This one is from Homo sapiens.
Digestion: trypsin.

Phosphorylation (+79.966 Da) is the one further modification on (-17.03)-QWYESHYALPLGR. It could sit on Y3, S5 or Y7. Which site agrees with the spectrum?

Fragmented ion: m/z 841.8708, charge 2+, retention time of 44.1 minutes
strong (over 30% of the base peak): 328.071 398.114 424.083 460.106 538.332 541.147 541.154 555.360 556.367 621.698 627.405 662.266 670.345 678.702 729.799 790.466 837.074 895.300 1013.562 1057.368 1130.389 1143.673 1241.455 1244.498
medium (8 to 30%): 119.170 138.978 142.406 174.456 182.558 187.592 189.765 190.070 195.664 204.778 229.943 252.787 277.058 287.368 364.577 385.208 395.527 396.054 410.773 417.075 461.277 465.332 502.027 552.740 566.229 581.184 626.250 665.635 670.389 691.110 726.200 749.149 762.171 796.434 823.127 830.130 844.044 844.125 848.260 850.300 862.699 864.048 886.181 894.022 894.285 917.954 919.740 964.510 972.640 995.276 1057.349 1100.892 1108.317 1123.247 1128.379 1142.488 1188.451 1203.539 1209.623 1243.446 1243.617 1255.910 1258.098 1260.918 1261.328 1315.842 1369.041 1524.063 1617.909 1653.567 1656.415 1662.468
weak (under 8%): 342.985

For b3 at 541.147 and y9 at 1013.562, Y3 gives a match and placement on S5 gives none. The site that agrees with b3 at 541.147, b6 at 894.285 and y9 at 1013.562 is Y3 and not Y7. site: Y3 | peptide: (-17.03)-QWY(+79.97)ESHYALPLGR.

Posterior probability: 98%
Assigned peaks: b3 at 541.147, y9 at 1013.562, y5 at 555.360, y5-17 at 538.332, b9 at 1241.455, b6 at 894.285, b8 at 1128.379, b7 at 1057.349